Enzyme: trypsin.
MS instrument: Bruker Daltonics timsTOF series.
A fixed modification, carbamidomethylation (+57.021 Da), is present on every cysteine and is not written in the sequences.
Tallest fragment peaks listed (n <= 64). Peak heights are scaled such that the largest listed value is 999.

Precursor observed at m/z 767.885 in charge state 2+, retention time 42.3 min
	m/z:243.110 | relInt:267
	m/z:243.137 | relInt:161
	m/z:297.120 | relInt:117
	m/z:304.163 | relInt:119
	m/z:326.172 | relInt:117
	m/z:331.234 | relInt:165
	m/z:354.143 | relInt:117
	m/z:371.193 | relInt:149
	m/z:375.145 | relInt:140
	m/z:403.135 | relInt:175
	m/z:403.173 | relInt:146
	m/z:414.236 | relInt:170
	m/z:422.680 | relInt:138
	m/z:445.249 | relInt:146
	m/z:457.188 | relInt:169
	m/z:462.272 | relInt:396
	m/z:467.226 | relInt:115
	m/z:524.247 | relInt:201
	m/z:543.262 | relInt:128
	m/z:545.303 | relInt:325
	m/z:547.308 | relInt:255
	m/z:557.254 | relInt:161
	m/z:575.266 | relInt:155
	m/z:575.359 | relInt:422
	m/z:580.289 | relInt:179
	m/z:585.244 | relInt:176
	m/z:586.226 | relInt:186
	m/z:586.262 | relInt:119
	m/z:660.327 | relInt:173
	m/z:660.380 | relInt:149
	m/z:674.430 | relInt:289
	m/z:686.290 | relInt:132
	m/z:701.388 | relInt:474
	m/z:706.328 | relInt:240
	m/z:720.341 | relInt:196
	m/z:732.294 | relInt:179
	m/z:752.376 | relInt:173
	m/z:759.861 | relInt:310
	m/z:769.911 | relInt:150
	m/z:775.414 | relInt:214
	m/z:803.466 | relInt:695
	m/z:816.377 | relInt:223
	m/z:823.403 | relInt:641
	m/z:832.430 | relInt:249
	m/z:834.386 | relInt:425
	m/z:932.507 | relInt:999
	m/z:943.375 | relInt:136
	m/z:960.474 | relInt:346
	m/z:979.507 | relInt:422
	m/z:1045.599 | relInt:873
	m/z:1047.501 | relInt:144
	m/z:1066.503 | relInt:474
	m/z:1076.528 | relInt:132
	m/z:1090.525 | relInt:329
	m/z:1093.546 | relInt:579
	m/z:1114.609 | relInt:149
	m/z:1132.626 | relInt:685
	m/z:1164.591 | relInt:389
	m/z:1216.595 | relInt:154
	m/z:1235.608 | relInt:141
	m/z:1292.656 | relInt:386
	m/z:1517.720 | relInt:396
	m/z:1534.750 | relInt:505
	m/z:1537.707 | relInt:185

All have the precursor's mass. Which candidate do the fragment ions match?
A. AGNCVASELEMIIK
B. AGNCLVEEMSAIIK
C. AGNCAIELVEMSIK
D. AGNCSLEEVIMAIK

(D)

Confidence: 99%
Ion assignments: y3 331.234, y4 462.272, y5 575.359, y6 674.430, y7 803.466, y8 932.507, y9 1045.599, y10 1132.626, y11 1292.656, b3 243.110, b4 403.135, b7 732.294, y4-NH3 445.249, y10-H2O 1114.609, b6-H2O 585.244, b6-NH3 586.226, b9-NH3 943.375, a4 375.145, precursor 1534.750